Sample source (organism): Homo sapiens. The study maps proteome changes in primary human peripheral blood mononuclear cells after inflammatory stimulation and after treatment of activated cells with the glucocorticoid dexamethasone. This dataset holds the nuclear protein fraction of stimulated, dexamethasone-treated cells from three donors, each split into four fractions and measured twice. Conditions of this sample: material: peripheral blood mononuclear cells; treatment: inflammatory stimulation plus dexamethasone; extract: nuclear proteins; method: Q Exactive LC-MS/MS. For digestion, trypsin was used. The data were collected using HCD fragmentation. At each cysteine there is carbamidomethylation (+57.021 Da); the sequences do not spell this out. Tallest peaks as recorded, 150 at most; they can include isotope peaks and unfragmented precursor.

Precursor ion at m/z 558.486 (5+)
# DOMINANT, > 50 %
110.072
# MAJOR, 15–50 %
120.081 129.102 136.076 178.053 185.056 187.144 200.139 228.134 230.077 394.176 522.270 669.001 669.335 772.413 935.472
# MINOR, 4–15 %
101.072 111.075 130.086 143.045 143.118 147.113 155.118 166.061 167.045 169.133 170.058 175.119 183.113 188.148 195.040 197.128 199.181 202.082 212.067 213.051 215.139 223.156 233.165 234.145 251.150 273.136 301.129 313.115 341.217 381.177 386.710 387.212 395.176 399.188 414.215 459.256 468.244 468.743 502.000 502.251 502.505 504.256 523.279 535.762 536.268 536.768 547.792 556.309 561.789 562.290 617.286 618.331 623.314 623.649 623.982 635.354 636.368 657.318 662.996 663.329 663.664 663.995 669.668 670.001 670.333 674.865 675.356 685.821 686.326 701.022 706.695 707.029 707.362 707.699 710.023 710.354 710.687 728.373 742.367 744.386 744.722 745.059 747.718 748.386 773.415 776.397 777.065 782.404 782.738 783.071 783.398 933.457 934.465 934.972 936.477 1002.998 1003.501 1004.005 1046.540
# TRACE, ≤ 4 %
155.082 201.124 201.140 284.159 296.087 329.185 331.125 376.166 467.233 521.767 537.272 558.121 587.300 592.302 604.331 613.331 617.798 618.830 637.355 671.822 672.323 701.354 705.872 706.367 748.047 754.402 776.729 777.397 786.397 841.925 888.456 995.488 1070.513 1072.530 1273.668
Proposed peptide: DNTINLIHTFRDYLHYHIKCSK (0.99)
Calculated mass: 2787.3915 Da | Backbone bonds with an ion: 15 of 21 | From protein: Actin-related protein 2/3 complex subunit 2 (ARPC2, O15144) | Species: Homo sapiens | Stretches of unproven order: D1-N2, T9-L14
What each peak is:
110.072 → imm H
111.075 → imm H M+1
120.081 → imm F
129.102 → y1-H2O
130.086 → y1-NH3
136.076 → imm Y
147.113 → y1
187.144 → internal-TI-CO
188.148 → internal-TI-CO M+1
197.128 → internal-TI-H2O
200.139 → internal-IN-CO
202.082 → a2
212.067 → b2-H2O
213.051 → b2-NH3
215.139 → internal-TI
223.156 → internal-IH-CO
228.134 → internal-IN
230.077 → b2
234.145 → y2
251.150 → internal-IH
273.136 → internal-HY-CO
301.129 → internal-HY
313.115 → b3-H2O
331.125 → b3
341.217 → internal-INL
376.166 → y3-H2O
386.710 → y6 2+
387.212 → y6 2+ M+1
394.176 → y3
395.176 → y3 M+1
414.215 → internal-YLH
468.244 → y7 2+
468.743 → y7 2+ M+1
504.256 → y4-H2O
522.270 → y4
618.331 → y5-NH3
623.314 → y14 3+
623.649 → y14 3+ M+1
623.982 → y14 3+ M+2
635.354 → y5
669.001 → y15 3+
669.335 → y15 3+ M+1
669.668 → y15 3+ M+2
670.001 → y15 3+ M+3
706.695 → y16 3+
707.029 → y16 3+ M+1
707.362 → y16 3+ M+2
707.699 → y16 3+ M+3
744.386 → y17 3+
744.722 → y17 3+ M+1
745.059 → y17 3+ M+2
754.402 → y6-H2O
772.413 → y6
773.415 → y6 M+1
782.404 → y18 3+
782.738 → y18 3+ M+1
783.071 → y18 3+ M+2
934.465 → y14 2+
934.972 → y14 2+ M+1
935.472 → y7
936.477 → y7 M+1
1002.998 → y15 2+
1003.501 → y15 2+ M+1
1004.005 → y15 2+ M+2
1072.530 → y8